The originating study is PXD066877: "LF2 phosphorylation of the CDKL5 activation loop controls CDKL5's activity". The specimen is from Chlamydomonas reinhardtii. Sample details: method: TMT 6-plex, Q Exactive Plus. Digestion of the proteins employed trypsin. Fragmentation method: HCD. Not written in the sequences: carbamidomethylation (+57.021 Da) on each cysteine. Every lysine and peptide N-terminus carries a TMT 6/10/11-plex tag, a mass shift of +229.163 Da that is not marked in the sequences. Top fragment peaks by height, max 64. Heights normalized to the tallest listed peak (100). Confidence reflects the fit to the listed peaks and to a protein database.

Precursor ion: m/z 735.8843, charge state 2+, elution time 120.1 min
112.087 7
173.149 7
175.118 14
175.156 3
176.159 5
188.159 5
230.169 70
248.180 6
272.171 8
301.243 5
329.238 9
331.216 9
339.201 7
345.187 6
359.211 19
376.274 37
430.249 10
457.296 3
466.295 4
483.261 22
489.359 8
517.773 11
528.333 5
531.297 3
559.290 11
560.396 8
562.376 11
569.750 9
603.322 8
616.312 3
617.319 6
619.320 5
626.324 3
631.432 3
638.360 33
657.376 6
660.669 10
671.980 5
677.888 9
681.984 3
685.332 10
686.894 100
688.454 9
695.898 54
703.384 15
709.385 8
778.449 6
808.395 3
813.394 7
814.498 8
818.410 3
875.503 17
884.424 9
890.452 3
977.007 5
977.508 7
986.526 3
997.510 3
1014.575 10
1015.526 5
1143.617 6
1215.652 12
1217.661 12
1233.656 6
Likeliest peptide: EAEGS(+79.97)GAALK [99%]
PTMs: phosphorylation on S5 | Elemental formula: C54[13C]8H106N13[15N]2O23P | Theoretical neutral mass: 1469.7533 Da | Bond coverage: 9 of 9 | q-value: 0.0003 | Protein: PAS domain-containing protein (CHLRE_08g362050v5, A0A2K3DGK9)
Ion assignments:
112.087 7 ?
173.149 7 ?
175.118 14 ?
175.156 3 ?
176.159 5 ?
188.159 5 ?
230.169 70 whole tag
248.180 6 ?
272.171 8 ?
301.243 5 ?
329.238 9 ?
331.216 9 a1
339.201 7 ?
345.187 6 ?
359.211 19 b1
376.274 37 y1
430.249 10 b2
457.296 3 ?
466.295 4 ?
483.261 22 ?
489.359 8 y2
517.773 11 ?
528.333 5 ?
531.297 3 a3
559.290 11 b3
560.396 8 y3
562.376 11 ?
569.750 9 ?
603.322 8 ?
616.312 3 b4
617.319 6 ?
619.320 5 ?
626.324 3 ?
631.432 3 y4
638.360 33 ?
657.376 6 ?
660.669 10 ?
671.980 5 ?
677.888 9 ?
681.984 3 ?
685.332 10 b5-H3PO4
686.894 100 precursor-H3PO4++
688.454 9 y5
695.898 54 ?
703.384 15 ?
709.385 8 ?
778.449 6 ?
808.395 3 ?
813.394 7 b7-H3PO4
814.498 8 y7-H3PO4
818.410 3 ?
875.503 17 ?
884.424 9 b8-H3PO4
890.452 3 ?
977.007 5 ?
977.508 7 ?
986.526 3 ?
997.510 3 b9-H3PO4
1014.575 10 y9-H3PO4
1015.526 5 ?
1143.617 6 ?
1215.652 12 ?
1217.661 12 ?
1233.656 6 ?